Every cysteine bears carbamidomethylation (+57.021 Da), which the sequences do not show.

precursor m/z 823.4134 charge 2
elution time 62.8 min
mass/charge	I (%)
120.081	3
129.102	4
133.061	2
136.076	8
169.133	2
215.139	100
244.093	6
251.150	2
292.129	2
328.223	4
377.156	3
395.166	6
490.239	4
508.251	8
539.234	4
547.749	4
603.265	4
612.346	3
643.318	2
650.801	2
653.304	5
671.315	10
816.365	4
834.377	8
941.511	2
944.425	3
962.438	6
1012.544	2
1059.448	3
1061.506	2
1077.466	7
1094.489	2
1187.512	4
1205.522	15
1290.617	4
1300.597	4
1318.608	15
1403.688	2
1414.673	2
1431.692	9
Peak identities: 215.139 (y2 +PV), 328.223 (y3 +L), 395.166 (b3 +EQH), 508.251 (b4 +L), 671.315 (b5 +Y), 834.377 (b6 +Y), 962.438 (b7 +Q), 1077.466 (b8 +D), 539.234 (b8++), 1205.522 (b9 +Q), 603.265 (b9++), 1318.608 (b10 +L), 1431.692 (b11 +L), 377.156 (b3-H2O), 490.239 (b4-H2O), 653.304 (b5-H2O), 816.365 (b6-H2O), 944.425 (b7-H2O), 1059.448 (b8-H2O), 1187.512 (b9-H2O), 1300.597 (b10-H2O), 650.801 (b10-H2O++), 1414.673 (b11-NH3), 643.318 (a5), 1290.617 (a10), 1403.688 (a11), 244.093 (internal-QD), 251.150 (internal-HL), 292.129 (internal-YQ), 136.076 (Imm-Y)
ID: EQHLYYQDQLLPV - high
Formula: C76H112N18O23
Monoisotopic mass: 1644.8148 Da
Mass error: -1.5 ppm
Intensity explained: 91%
Bond coverage: 9 of 12
Specificity: one end was not made by the enzyme
Residues whose order the peaks leave open: E1-H3, P12-V13

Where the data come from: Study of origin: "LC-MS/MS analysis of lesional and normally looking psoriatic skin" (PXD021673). Organism of origin: Homo sapiens. Sample details: material: healthy skin; clinical group: healthy volunteer. The proteins were cleaved with trypsin. Fragmentation by HCD; spectra measured on Q Exactive.